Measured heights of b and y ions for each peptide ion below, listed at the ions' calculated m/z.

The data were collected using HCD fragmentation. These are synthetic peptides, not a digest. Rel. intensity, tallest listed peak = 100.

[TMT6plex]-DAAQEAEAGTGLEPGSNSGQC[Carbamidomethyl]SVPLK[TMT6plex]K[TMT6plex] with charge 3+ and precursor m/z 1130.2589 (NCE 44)
<peaks>
(744.373 100%) b5
(487.271 88%) b3
(345.197 86%) b1
(615.330 86%) b4
(416.234 74%) b2
(943.670 60%) y4
(815.410 51%) b6
(944.452 48%) b7
(376.276 41%) y1
(733.534 22%) y2
(1015.489 15%) b8
(1072.511 11%) b9
(472.339 10%) y4^2
(846.618 6%) y3
(1230.580 6%) b11
(1042.739 3%) y5
(1129.771 3%) y6
(1173.558 3%) b10
(367.270 2%) y2^2
(1289.802 2%) y7
(1343.664 2%) b12
(521.873 1%) y5^2
</peaks>

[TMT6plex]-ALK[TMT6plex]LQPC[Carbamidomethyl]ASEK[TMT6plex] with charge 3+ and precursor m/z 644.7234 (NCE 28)
<peaks>
(506.850 100%) b5^2
(920.471 31%) y6
(460.739 16%) y6^2
(442.820 12%) b4^2
(592.350 11%) y3
(376.276 9%) y1
(635.391 8%) b7^2
(663.387 8%) y4
(670.910 8%) b8^2
(386.278 7%) b3^2
(1012.692 6%) b5
(816.481 5%) y10^2
(301.207 4%) b1
(505.318 4%) y2
(778.947 4%) b10^2
(414.291 3%) b2
(555.376 3%) b6^2
(759.939 3%) y9^2
(823.418 3%) y5
(884.633 3%) b4
(714.426 2%) b9^2
(771.549 1%) b3
</peaks>

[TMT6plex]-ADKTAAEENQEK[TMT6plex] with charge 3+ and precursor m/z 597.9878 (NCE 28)
<peaks>
(505.318 100%) y2
(376.276 94%) y1
(633.377 43%) y3
(747.420 43%) y4
(716.414 38%) b5
(458.750 36%) b7^2
(580.293 33%) b9^2
(523.272 32%) b8^2
(787.451 28%) b6
(916.494 28%) b7
(358.711 26%) b5^2
(644.323 24%) b10^2
(1045.536 23%) b8
(708.844 18%) b11^2
(876.462 18%) y5
(374.214 17%) y4^2
(394.229 14%) b6^2
(544.329 14%) b3
(317.192 13%) y3^2
(1076.542 13%) y7
(1005.505 10%) y6
(438.735 7%) y5^2
</peaks>